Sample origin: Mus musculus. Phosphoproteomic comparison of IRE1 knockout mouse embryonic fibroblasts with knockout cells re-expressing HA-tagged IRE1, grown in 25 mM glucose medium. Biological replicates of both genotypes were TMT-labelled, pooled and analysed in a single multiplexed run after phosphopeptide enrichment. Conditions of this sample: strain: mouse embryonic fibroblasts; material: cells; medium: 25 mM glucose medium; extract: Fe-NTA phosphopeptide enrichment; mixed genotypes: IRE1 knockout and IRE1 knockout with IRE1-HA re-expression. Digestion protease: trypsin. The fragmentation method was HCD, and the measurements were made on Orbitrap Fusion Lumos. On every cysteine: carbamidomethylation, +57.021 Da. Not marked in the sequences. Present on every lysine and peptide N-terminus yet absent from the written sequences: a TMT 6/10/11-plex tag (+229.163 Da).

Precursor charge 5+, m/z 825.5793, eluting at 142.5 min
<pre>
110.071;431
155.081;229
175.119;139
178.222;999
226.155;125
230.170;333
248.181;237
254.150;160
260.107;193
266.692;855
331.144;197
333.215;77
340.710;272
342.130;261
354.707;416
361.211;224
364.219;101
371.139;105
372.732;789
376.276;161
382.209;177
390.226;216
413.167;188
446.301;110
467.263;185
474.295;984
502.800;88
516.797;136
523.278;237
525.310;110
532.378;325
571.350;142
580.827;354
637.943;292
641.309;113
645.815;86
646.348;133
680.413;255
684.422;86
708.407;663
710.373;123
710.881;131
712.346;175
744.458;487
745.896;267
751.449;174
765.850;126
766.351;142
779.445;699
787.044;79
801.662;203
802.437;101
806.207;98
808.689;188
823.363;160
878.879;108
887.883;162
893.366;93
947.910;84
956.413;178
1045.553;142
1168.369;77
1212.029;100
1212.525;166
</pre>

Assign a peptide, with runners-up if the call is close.
* MLPHAPGVQMQAIPEDAVHEDS[Phospho]GDEDGEDPDKR: very strong, 99%

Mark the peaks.
175.12 y1 | 532.38 y2 | 266.69 y2^2 | 744.46 y4 | 372.73 y4^2 | 1045.55 y7 | 523.28 y7^2 | 361.21 b1 | 474.30 b2 | 571.35 b3 | 708.41 b4 | 354.71 b4^2 | 779.45 b5 | 390.23 b5^2 | 467.26 b7^2 | 516.80 b8^2 | 580.83 b9^2 | 646.35 b10^2 | 710.37 b11^2 | 745.90 b12^2 | 802.44 b13^2 | 364.22 y4-17^2 | 765.85 y12-98^2 | 823.36 y13-98^2 | 887.88 y14-98^2 | 956.41 y15-98^2 | 1212.03 y20-98^2 | 333.22 a1 | 446.30 a2 | 680.41 a4 | 751.45 a5 | 155.08 int. PG | 254.15 int. PGV | 260.11 int. QM | 331.14 int. MQA | 342.13 int. PED | 382.21 int. PGVQ | 413.17 int. PEDA | 641.31 int. PGVQMQ | 110.07 imm(H) | 230.17 whole tag | 710.88 b11^2 iso1 | 766.35 y12-98^2 iso1 | 1212.53 y20-98^2 iso1

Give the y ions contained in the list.
y1, y2, y4 and y7.

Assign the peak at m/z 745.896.
The peak at m/z 745.896 is assigned to b12^2, which represents the first 12 residues (MLPHAPGVQMQA), charge 2+.

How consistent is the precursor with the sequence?
The deviation from the calculated m/z of 825.5814 is -2.5 ppm.

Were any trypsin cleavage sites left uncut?
1: after K32.